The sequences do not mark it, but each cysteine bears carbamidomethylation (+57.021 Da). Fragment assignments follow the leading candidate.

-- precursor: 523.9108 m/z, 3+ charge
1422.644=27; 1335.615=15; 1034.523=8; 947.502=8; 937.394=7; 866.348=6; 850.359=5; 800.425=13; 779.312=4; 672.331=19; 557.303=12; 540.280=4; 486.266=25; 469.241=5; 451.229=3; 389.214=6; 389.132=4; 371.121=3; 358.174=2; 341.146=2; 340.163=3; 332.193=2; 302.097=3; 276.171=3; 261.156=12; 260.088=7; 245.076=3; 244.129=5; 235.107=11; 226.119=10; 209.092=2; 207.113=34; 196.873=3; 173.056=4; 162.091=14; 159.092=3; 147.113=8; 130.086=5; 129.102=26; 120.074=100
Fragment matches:
- y1 +K, 147.113
- y2 +N, 261.156
- y3 +A, 332.193
- y4 +G, 389.214
- y5 +P, 486.266
- y6 +A, 557.303
- y7 +D, 672.331
- y8 +K, 800.425
- y10 +SF, 1034.523
- y13 +GDE, 1335.615
- y14 +S, 1422.644
- b2 +FS, 235.107
- y1-H2O, 129.102
- y1-NH3, 130.086
- y2-NH3, 244.129
- y5-NH3, 469.241
- y6-NH3, 540.280
- a2, 207.113
- internal-GD, 173.056
- internal-APG, 226.119
- internal-DE, 245.076
- internal-SGD, 260.088
- internal-FK, 276.171
- internal-GDE, 302.097
- internal-PGAN, 340.163
- internal-DAPG, 341.146
- internal-SGDE, 389.132
Assignment: FSGDESFKDAPGANK
Probability: 0.99
Could also be: n/a
PTMs: none
Elemental formula: C68H100N18O25
Theoretical neutral mass: 1568.7107 Da
Backbone bonds with an ion: 11 of 14
Protein match: Uncharacterized protein (SMACR_00073, A0A8S8ZF66)
Organism: Sordaria macrospora

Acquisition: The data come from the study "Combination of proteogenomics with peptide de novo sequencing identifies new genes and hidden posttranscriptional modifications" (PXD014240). Taxon: Sordaria macrospora. The sample: strain: R19027 (wild type); genotype: wild type; genome: PRJNA391581; material: mycelium; time: 7 days; medium: BMM liquid medium; method: trypsin digestion, pH 8. Enzyme: trypsin.